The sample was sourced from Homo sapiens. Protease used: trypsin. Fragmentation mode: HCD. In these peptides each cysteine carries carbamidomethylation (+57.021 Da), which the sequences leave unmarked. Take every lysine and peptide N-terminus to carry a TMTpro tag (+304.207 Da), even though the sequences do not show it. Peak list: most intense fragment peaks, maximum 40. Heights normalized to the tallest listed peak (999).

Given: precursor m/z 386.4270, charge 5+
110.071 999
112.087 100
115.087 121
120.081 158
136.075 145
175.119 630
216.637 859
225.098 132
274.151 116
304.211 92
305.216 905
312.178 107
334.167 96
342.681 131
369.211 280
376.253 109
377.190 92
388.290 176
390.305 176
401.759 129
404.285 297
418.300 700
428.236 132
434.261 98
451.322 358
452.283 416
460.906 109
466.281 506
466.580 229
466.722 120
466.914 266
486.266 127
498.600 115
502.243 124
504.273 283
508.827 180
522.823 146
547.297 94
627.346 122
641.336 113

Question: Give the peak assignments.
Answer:
| m/z | ion |
|---|---|
| 175.119 | y1 +R |
| 216.637 | y3^2 +TR |
| 547.297 | y4 +D |
| 274.151 | y4^2 |
| 342.681 | y5^2 +H |
| 428.236 | y10^3 |
| 466.580 | y11^3 +D |
| 504.273 | y12^3 +I |
| 418.300 | b1 +L |
| 401.759 | b4^2 +IDR |
| 466.281 | b5^2 +E |
| 522.823 | b6^2 +I |
| 334.167 | y5-NH3^2 |
| 377.190 | y6-H2O^2 |
| 390.305 | a1 |
| 225.098 | internal SH |
| 110.071 | imm(H) |
| 112.087 | imm(R-NH3) |
| 305.216 | tag ion |
| 466.914 | y11^3 M+1 |

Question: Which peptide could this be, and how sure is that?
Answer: LIDREIISHDTRR
Certainty: 99%

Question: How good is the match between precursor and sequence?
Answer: The m/z should be 386.4258 in theory, so the error is +3.2 ppm.